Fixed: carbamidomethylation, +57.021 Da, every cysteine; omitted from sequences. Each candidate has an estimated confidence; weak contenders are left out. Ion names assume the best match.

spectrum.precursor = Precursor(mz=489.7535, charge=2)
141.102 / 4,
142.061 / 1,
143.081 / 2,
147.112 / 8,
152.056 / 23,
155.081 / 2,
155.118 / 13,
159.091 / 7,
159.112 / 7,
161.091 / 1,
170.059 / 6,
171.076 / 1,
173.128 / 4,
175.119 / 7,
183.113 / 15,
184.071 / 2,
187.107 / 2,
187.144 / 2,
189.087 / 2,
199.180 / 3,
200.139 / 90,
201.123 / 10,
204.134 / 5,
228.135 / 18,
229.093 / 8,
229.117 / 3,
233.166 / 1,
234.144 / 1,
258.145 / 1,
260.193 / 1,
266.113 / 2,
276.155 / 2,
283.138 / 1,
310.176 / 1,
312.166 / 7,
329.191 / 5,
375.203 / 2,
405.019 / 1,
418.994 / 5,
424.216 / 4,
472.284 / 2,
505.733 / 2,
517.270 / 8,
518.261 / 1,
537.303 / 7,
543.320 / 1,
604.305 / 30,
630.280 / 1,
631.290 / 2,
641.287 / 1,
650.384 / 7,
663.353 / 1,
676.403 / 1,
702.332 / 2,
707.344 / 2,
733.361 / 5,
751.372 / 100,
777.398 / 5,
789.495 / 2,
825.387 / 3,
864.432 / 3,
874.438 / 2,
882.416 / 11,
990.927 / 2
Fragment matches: y1 175.119, y3 329.191, y5 517.270, y6 604.305, y7 751.372, b2 228.135, b3 375.203, y3-NH3 312.166, y7-H2O 733.361, y8-NH3 2+ 424.216, a2 200.139, internal PG 155.081, internal ST-CO 161.091, internal ST-H2O 171.076, internal ST 189.087
Best match: NIFSSTPGR
Confidence: 0.98
Calculated monoisotopic mass: 977.4930 Da; Precursor error: -0.6 ppm; Matched intensity: 58%; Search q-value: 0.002; Protein match: Incenp-like protein ICP-1 (icp-1, G5EE37); Protein positions: 186-194; Protein's organism: Caenorhabditis elegans; Neutral mass: 977.492 Da

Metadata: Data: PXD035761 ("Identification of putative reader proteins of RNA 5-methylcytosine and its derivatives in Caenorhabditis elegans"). Source organism: Caenorhabditis elegans. Enzyme: trypsin. Mass spectrometer: Q Exactive. Peaks come from MaxQuant's processed lists, in which most multiply charged fragments are given as 1+.